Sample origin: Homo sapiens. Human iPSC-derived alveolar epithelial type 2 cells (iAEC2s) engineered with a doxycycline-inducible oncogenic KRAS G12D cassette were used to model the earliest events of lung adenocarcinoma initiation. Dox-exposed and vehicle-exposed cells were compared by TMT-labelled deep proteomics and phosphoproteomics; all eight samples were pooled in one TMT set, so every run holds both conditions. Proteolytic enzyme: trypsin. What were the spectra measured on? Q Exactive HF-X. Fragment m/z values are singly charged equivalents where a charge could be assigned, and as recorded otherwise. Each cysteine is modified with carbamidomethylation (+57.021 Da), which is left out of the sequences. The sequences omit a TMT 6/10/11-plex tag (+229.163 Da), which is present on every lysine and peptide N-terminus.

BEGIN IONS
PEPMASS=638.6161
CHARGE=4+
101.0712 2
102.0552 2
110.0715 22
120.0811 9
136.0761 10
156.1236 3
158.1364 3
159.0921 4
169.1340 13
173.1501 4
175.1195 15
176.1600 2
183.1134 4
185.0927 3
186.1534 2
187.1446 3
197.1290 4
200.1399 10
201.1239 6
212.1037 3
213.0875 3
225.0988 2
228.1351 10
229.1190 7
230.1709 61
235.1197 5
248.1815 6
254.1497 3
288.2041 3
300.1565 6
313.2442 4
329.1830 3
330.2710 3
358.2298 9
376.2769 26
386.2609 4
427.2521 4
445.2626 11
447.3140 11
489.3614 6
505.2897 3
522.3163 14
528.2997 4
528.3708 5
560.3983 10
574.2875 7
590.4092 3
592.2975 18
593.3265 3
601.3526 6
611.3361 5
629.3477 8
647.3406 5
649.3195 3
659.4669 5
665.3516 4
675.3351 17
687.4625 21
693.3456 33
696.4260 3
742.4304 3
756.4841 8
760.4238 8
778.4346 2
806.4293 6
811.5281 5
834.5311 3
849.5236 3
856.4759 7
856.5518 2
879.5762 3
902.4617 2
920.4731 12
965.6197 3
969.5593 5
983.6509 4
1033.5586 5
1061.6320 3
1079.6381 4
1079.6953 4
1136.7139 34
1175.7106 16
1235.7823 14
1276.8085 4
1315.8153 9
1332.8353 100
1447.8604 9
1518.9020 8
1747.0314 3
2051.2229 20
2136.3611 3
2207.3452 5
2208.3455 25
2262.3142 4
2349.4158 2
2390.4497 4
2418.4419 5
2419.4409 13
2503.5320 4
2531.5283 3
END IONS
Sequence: QSM[+15.9949]TLNLADPVGSLKPHLR, 99%
Formula: C106[13C]8H193N29[15N]2O32S; Precursor mass error: -0.2 ppm; Share of listed intensity explained: 61%; Bonds covered: 16 of 18; Taxon: Homo sapiens; Order taken from the database: S13-L14, P16-H17
Peak identities:
101.07,Imm-Q
110.07,Imm-H
169.13,PV-CO internal
175.12,y1
183.11,SL-H2O internal
185.09,DP-CO internal
197.13,PV internal
200.14,LN-CO internal
201.12,SL internal
213.09,DP internal
228.14,LN internal
230.17,cleaved tag
235.12,PH internal
254.15,PVG internal
288.20,y2
300.16,LAD internal
329.18,TLN internal
358.23,b1
427.25,b2-H2O
445.26,b2
505.29,y4-NH3
522.32,y4
528.30,b3-CH4SO
574.29,b3-H2O
592.30,b3
629.35,b4-CH4SO
665.35,a4
675.34,b4-H2O
693.35,b4
742.43,b5-CH4SO
778.43,a5
806.43,b5
811.53,PVGSLK internal
856.48,b6-CH4SO
879.58,y5
902.46,b6-H2O
920.47,b6
969.56,b7-CH4SO
1033.56,b7
1079.70,y7
1136.71,y8
1235.78,y9
1315.82,y10-NH3
1332.84,y10
1447.86,y11
1518.90,y12